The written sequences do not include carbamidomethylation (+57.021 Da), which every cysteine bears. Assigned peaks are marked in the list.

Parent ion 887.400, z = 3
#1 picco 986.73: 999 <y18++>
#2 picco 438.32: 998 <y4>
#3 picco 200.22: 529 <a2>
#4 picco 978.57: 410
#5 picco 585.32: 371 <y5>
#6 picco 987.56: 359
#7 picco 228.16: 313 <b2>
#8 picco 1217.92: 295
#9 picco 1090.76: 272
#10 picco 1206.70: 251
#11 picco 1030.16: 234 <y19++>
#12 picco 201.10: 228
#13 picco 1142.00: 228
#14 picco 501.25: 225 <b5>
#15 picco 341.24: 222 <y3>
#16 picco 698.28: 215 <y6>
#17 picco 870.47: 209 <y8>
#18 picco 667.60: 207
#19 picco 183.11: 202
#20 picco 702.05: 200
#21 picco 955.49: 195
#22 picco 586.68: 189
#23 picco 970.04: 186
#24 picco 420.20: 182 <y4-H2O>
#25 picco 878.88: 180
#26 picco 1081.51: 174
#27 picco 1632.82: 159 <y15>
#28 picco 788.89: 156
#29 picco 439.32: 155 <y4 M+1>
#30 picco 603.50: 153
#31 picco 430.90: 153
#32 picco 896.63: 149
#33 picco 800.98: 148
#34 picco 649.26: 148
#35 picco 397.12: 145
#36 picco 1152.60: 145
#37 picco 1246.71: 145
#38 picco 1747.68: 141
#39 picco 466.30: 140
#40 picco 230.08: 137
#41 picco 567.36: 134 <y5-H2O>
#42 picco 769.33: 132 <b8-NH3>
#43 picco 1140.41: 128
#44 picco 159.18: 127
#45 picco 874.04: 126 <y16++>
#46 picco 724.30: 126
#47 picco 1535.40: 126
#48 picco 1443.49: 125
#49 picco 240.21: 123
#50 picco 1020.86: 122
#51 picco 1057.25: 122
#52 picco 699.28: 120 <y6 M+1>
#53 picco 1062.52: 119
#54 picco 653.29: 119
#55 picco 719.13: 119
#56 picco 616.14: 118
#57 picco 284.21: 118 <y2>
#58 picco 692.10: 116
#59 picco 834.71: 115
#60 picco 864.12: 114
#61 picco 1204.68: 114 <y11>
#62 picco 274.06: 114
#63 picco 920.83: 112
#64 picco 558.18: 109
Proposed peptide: NLDSATSPQNGDQQNGYGDLFPGHK - firm
PTMs: none
Chemical formula: C112H166N34O42
Monoisotopic mass: 2659.1899 Da
Intensity explained: 43%
Backbone bonds with an ion: 13 of 24
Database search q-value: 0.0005
Source protein: Mastermind-like protein 1 (MAML1, Q92585)
Location: 114-138
Observed mass: 2659.178 Da
Residues the ladder does not order: N1-L2, D3-A5, P8-Q9, G11-Q14, N15-Y17, G18-D19, H24-K25

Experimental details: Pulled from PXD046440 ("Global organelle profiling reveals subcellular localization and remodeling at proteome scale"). The study covers Homo sapiens and Human coronavirus OC43. The study maps the subcellular location of human proteins by immuno-capture of organelles and subcellular structures from HEK293 cells carrying CRISPR-introduced endogenous tags, followed by mass spectrometry. It also profiles how protein localization changes after infection with coronavirus OC43. A centrifugation-based nuclear/organelle/cytosol fractionation complements the immunoprecipitations. Sample details: strain: HEK293; material: cells. Proteolytic enzyme: trypsin. Which instrument and fragmentation? Orbitrap Fusion Lumos and HCD. Fragment m/z values are accurate only to about 0.5.